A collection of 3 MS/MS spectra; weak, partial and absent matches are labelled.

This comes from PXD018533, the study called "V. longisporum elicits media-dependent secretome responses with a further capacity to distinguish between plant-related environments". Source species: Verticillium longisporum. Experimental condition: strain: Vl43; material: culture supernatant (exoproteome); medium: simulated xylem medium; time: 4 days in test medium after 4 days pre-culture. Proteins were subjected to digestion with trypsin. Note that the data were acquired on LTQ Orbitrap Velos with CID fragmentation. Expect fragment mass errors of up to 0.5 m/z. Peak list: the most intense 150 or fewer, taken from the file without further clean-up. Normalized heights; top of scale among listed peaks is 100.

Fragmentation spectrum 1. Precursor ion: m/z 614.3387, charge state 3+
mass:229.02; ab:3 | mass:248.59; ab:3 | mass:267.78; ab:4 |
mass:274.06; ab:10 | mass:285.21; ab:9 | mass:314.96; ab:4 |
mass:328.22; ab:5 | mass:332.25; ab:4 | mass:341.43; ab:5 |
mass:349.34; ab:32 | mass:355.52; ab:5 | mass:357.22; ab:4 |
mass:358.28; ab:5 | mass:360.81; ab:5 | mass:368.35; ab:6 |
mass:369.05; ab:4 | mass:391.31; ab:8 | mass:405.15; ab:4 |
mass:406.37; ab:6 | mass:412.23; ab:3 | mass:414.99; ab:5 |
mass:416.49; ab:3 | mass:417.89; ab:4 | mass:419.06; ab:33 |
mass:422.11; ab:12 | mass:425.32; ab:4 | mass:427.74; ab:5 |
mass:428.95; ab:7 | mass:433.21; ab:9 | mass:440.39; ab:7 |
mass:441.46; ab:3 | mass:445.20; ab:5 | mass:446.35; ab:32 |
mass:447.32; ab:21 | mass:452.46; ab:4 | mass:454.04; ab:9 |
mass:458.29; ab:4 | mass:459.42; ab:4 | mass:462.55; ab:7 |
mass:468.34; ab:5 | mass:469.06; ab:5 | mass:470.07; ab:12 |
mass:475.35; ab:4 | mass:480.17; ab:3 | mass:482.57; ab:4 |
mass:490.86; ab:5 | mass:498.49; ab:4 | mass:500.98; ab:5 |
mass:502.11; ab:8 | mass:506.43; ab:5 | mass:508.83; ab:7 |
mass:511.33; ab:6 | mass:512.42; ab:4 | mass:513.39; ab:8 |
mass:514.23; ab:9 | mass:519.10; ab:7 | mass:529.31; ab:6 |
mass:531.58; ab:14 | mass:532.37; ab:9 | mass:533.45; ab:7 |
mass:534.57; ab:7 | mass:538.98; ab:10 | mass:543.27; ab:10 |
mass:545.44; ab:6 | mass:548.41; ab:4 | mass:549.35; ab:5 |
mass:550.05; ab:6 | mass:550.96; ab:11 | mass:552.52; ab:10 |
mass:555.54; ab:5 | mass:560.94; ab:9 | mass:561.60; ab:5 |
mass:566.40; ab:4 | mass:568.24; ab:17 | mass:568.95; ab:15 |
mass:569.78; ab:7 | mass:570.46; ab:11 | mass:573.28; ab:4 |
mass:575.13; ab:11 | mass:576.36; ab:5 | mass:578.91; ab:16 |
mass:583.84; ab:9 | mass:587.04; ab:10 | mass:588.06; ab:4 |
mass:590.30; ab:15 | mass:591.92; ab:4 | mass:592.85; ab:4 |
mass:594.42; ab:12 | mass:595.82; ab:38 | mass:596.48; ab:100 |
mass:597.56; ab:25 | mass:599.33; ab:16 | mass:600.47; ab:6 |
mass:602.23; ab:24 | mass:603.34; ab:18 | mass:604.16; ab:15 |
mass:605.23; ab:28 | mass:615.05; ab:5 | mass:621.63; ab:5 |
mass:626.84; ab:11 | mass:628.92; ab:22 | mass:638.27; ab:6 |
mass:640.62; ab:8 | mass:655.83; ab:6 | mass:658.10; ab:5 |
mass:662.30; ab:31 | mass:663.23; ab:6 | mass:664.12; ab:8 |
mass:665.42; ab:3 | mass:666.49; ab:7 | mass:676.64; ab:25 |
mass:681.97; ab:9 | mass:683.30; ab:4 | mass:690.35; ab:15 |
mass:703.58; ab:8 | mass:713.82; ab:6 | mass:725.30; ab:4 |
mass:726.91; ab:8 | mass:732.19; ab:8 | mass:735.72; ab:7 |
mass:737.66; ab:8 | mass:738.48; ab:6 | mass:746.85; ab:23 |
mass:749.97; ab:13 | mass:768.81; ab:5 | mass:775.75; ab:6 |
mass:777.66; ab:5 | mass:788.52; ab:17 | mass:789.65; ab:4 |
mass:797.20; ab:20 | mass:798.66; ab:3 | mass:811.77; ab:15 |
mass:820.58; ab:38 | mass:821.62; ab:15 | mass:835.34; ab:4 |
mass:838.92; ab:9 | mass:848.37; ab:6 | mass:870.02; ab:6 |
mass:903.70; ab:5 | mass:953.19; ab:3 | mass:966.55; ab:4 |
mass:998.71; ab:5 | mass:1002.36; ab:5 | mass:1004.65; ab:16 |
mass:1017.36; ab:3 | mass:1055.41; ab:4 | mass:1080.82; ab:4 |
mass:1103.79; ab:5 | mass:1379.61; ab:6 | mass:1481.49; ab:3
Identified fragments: b8^2 (419.06), y3 (349.34), y6 (662.30), y11^2 (602.23), b15-18^2 (788.52), y9 (1004.65), b13^2 (690.35), b11^2 (590.30), y14^2 (749.97), y10^2 (552.52), b4 (440.39), y6+i (663.23), b5 (511.33), y10 (1103.79)
Ranked matches:
  QITPAQVVDNIEALTTK (confidence 99%)
Calculated mass: 1839.9942 Da | Bonds covered: 9 of 16

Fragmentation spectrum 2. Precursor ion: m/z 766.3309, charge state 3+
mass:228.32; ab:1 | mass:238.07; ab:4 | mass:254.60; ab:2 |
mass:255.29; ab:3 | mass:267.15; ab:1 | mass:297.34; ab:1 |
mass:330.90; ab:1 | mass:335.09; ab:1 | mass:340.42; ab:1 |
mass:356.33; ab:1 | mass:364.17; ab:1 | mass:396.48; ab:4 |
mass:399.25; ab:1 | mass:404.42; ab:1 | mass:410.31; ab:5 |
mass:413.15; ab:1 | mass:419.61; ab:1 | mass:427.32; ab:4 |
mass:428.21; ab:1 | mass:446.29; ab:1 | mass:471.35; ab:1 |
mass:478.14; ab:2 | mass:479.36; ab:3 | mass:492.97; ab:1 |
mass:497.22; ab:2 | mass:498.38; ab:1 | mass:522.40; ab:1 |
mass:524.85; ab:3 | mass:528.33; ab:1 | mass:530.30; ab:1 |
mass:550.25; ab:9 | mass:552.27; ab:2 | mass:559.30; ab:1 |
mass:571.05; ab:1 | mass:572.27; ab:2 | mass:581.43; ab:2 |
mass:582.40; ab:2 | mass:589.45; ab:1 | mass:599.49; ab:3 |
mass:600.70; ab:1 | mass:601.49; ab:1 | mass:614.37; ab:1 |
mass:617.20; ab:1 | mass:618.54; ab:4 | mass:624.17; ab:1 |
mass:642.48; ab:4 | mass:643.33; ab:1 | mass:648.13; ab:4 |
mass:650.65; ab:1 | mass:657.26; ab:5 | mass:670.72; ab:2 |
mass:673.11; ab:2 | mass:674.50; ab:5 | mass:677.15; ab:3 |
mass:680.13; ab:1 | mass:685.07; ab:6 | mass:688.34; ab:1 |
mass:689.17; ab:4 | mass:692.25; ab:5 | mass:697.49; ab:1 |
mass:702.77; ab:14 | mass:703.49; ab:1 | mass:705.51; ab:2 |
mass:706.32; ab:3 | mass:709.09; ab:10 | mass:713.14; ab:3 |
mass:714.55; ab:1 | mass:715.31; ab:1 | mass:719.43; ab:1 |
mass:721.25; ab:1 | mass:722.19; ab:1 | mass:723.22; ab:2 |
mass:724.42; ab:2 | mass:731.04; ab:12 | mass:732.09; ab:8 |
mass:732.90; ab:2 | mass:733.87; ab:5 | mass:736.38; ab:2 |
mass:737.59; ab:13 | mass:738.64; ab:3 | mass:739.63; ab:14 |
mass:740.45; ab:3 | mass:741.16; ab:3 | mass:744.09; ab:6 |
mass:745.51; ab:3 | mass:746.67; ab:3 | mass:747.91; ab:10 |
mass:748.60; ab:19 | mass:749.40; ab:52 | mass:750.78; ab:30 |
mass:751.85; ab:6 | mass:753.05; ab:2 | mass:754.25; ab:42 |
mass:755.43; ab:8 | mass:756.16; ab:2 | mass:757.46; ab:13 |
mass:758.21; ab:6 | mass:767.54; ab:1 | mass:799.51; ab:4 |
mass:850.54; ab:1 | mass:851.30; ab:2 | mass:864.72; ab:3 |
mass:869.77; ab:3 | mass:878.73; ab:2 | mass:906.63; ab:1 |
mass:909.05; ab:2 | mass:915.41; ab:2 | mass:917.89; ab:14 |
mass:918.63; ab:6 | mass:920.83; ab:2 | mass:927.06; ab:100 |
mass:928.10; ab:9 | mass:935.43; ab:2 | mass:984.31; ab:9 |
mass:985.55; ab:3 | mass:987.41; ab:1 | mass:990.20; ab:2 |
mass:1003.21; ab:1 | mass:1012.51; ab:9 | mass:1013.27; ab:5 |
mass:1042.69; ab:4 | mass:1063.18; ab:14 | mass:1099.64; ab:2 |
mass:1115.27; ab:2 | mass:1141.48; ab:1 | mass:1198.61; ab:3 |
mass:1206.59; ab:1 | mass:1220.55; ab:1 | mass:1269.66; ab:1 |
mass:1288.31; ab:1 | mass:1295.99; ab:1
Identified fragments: y18^2 (927.06), y21^2 (1063.18), y18-18^2 (917.89), y21^3 (709.09), y19^2 (984.31), b11 or y20^2 (1012.51), y10^2 (550.25), y15^2 (799.51), b13 (1198.61), b10 (915.41), y5 (552.27)
Ranked matches:
  TATGNPGTSKPGENGC[+57.0215]Q[+0.9840]SSC[+57.0215]GTK (confidence 95%)
Calculated mass: 2295.9696 Da | Bonds covered: 7 of 22

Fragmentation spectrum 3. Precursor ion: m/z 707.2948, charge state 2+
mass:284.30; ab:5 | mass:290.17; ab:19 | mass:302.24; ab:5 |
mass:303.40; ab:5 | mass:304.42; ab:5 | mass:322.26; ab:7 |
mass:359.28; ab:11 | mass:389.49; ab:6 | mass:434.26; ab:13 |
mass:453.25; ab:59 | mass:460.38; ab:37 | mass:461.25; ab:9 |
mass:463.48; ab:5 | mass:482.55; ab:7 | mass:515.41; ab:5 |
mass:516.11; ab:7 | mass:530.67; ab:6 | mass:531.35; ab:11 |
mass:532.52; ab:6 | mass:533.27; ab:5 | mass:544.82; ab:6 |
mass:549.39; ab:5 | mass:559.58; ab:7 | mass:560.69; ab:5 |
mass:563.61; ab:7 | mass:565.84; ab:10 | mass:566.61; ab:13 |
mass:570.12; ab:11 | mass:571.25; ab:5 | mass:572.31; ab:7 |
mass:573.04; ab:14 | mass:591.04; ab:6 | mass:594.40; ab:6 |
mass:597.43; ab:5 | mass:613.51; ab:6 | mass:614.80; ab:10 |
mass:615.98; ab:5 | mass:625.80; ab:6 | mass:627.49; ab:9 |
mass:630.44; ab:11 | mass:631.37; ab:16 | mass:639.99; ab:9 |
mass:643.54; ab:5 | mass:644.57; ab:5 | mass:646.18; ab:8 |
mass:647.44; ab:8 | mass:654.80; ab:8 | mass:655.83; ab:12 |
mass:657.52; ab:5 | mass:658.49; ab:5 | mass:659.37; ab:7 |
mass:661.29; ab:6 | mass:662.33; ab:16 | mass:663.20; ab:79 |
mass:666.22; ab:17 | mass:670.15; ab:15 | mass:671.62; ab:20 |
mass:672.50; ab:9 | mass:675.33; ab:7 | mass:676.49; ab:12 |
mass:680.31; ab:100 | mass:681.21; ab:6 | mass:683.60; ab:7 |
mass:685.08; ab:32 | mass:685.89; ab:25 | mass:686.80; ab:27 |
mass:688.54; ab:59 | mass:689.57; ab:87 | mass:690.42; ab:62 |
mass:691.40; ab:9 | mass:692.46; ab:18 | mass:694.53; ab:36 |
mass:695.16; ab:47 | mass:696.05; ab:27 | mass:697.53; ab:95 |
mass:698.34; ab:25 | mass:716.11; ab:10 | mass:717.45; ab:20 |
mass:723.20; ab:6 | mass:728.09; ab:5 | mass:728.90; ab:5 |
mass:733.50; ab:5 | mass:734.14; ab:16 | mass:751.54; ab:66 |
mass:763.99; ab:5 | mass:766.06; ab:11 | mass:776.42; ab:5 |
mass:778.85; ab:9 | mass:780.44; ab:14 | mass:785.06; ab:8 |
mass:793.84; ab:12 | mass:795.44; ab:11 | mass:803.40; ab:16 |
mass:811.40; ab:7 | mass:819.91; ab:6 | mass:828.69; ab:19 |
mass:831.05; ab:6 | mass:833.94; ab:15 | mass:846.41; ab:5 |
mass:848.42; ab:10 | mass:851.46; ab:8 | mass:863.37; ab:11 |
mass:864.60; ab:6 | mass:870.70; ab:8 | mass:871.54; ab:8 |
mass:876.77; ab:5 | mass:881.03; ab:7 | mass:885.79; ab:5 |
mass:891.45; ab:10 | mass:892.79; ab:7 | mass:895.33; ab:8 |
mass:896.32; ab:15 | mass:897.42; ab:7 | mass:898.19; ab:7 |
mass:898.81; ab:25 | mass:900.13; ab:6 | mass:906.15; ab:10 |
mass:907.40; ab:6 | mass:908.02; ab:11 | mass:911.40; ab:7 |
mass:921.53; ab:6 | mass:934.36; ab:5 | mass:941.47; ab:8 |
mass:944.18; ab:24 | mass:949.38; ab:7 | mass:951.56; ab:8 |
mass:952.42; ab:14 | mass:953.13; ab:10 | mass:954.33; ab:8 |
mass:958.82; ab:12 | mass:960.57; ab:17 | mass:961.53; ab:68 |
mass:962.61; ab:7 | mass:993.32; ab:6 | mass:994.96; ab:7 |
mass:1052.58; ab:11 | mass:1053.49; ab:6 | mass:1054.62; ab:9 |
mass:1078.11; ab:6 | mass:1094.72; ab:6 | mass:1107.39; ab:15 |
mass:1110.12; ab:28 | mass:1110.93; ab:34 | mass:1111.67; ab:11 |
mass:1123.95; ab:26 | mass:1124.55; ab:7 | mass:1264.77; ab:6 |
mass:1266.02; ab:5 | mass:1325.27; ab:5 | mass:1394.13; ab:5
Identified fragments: y5 (680.31), b6 (663.20), b9 (961.53), y6 (751.54), y3 (453.25), y2 (290.17), b7 (734.14), y5-18 (662.33), b10-17 (1107.39), y9 (1052.58), b8 (848.42), y11^2 (627.49), b6-17 (646.18), b10 (1124.55), b9+i (962.61), b5 (516.11), y5+i (681.21), y9+i (1053.49), y4-17 (549.39)
Ranked matches:
  C[+57.0215]NSGN[-17.0265]FANLYDR (confidence 60%)
  C[+57.0215]N[-17.0265]SGNFANLYDR (confidence 5%)
  something else (confidence 35%)
These differ only in where the modification sits.